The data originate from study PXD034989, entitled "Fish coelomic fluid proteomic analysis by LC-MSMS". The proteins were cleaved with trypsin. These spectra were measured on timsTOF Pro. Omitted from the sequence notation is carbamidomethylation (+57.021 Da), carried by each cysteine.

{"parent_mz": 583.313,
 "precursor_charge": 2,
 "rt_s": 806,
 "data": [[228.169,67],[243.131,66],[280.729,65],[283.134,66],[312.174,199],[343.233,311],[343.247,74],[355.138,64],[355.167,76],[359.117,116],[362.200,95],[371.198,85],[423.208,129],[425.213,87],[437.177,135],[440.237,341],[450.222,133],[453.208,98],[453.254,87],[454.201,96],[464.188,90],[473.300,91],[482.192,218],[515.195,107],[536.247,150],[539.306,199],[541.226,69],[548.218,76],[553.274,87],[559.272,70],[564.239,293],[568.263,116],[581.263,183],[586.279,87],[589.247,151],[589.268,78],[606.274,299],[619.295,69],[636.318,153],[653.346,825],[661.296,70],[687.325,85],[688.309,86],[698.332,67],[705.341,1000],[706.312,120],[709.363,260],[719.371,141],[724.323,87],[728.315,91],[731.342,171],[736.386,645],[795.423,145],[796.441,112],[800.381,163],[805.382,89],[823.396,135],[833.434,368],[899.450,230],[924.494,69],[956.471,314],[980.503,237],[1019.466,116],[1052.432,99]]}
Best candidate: EIQSEHVPVK (confidence 90%)
Matched intensity: 11% | Backbone bonds with an ion: 4 of 9 | Measured neutral mass: 1164.611 Da
What each peak is: y2-H2O 228.169; b2 243.131; y3 343.233; b3 371.198; y8-H2O²⁺ 453.254; b6-H2O 706.312; b6 724.323; y7 795.423; b7-H2O 805.382; b7 823.396
Probably co-isolated: FGYM(+15.99)NVQHR (2+), giving y2 312.174; y3 440.237; b4 515.195; y4 539.306; y5 653.346; y6 800.381